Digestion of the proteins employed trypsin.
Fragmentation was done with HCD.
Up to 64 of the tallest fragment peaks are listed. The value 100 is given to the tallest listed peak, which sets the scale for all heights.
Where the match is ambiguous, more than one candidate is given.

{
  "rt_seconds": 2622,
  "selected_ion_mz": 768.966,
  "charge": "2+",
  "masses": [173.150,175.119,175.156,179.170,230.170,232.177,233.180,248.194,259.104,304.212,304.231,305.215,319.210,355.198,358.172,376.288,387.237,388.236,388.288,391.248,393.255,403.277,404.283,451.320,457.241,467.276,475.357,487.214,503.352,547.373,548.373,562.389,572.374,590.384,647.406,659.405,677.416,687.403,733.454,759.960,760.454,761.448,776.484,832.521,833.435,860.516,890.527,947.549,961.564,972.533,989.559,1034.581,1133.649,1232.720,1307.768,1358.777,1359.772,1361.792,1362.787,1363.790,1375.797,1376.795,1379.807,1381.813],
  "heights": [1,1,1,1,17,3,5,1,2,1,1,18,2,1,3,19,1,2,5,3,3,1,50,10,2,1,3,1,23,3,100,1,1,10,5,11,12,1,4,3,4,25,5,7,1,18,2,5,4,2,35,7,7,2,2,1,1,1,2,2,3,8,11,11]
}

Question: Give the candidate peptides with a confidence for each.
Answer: (+304.21)-VVSGNVEPK(+304.21), probability 0.99

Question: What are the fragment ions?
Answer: 548.373 y2 | 404.283 b1 | 989.559 b7 | 761.448 b5 | 503.352 b2 | 376.288 a1 | 860.516 b6 | 305.215 cleaved tag | 677.416 y3 | 659.405 y3-H2O | 451.320 y1 | 590.384 b3 | 1034.581 y7 | 1133.649 y8 | 832.521 a6 | 647.406 b4 | 776.484 y4 | 947.549 y6 | 733.454 a5 | 961.564 a7 | 760.454 parent-NH3 2+ | 358.172 internal-VSGN | 475.357 a2 | 759.960 parent-H2O 2+ | 890.527 y5 | 972.533 b7-NH3 | 259.104 internal-SGN | 572.374 b3-H2O | 562.389 a3

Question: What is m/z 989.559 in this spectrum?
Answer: The signal at m/z 989.559 corresponds to b7, namely the first 7 residues (VVSGNVE), charge 1+.

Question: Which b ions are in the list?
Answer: b1, b2, b3, b4, b5, b6 and b7.